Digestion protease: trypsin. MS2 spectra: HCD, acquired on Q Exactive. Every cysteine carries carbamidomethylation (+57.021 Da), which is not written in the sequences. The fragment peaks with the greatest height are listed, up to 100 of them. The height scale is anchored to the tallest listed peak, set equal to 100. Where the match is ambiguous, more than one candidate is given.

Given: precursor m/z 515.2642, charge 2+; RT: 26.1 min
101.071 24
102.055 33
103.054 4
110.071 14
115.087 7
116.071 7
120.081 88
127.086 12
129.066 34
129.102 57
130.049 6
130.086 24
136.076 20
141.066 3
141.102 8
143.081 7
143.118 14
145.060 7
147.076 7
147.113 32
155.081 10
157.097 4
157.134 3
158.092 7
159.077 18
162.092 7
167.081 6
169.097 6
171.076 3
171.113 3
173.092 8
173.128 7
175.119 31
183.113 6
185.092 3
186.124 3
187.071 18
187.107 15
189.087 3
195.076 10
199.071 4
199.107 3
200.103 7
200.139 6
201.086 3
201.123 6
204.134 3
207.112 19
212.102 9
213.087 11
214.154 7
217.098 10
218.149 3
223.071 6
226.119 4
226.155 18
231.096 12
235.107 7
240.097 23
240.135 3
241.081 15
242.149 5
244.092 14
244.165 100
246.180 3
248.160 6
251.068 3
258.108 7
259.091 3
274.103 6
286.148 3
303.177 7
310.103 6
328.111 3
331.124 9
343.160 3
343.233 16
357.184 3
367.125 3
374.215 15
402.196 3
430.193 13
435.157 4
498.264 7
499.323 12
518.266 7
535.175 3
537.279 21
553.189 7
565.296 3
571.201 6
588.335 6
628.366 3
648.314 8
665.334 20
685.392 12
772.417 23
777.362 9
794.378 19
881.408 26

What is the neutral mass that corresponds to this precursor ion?
1028.514 Da, from (m/z − 1.00728) × 2.

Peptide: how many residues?
Residue count: 10.

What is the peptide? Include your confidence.
EQSGEGVVPK
P(correct): 0.99

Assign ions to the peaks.
101.071: immonium Q | 102.055: a1 | 129.102: y1-H2O | 130.086: y1-NH3 | 147.113: y1 | 226.155: y2-H2O | 240.097: b2-H2O | 241.081: b2-NH3 | 244.092: internal GEG | 244.165: y2 | 258.108: b2 | 274.103: internal SGE | 328.111: b3-NH3 | 331.124: internal SGEG | 343.160: internal GEGV | 343.233: y3 | 499.323: y5 | 571.201: b6-NH3 | 628.366: y6 | 685.392: y7 | 772.417: y8

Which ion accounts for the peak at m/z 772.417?
The peak at m/z 772.417 belongs to y8, i.e. the last 8 residues (SGEGVVPK), charge 1+.

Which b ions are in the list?
b2.

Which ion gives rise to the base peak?
Assignment for m/z 244.165: y2, i.e. the last 2 residues (PK), charge 1+.

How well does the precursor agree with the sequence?
The mass error is 0.0 ppm, as the calculated m/z is 515.2642.